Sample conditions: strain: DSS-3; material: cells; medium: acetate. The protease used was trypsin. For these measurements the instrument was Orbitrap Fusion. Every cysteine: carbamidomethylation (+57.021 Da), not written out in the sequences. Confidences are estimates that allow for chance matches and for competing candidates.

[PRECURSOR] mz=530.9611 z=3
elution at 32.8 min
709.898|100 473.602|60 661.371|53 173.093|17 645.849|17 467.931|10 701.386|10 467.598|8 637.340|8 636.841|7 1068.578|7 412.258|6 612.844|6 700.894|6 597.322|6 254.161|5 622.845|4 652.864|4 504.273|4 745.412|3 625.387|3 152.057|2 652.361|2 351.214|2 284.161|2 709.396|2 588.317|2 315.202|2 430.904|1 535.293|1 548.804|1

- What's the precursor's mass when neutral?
  First m/z − 1.00728, then × 3: 1589.861 Da.

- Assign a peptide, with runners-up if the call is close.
  TAPPRPSTGTGRPPAK (high)

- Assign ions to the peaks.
  173.093 is b2, 254.161 is PR internal, 315.202 is y3, 351.214 is PPR internal, 412.258 is y4, 473.602 is y14+++, 612.844 is y12++, 625.387 is y6, 652.361 is y13-H2O++, 652.864 is y13-NH3++, 661.371 is y13++, 700.894 is y14-H2O++, 701.386 is y14-NH3++, 709.396 is y7-NH3, 709.898 is y14++, 745.412 is y15++, 1068.578 is y11